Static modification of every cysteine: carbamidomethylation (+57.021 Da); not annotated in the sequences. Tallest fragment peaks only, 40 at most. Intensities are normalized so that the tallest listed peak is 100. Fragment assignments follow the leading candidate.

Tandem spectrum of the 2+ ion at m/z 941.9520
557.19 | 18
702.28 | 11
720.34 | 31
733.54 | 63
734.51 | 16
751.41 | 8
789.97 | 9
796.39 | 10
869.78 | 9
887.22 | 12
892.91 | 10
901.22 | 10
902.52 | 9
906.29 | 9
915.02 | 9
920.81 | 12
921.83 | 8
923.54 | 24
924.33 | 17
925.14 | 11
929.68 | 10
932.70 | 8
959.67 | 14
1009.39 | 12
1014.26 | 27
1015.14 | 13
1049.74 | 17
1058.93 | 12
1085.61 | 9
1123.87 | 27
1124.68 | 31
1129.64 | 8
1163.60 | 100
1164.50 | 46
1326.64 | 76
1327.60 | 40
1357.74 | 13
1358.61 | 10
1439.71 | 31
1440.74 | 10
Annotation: y6 = 751.41, y9 = 1163.60, y10 = 1326.64, y11 = 1439.71, b6 = 557.19, b7 = 720.34, b7-H2O = 702.28, precursor-H2O(2+) = 932.70, y9 13C = 1164.50, y10 13C = 1327.60, y11 13C = 1440.74
Call: N[Deamidated]GDGVIYPWETFQSLR
Match confidence: 75%
Other candidates: n/a

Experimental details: Digestion was done with trypsin. Ions fragmented via CID. Fragments were measured at unit resolution, so match them within 0.5 m/z.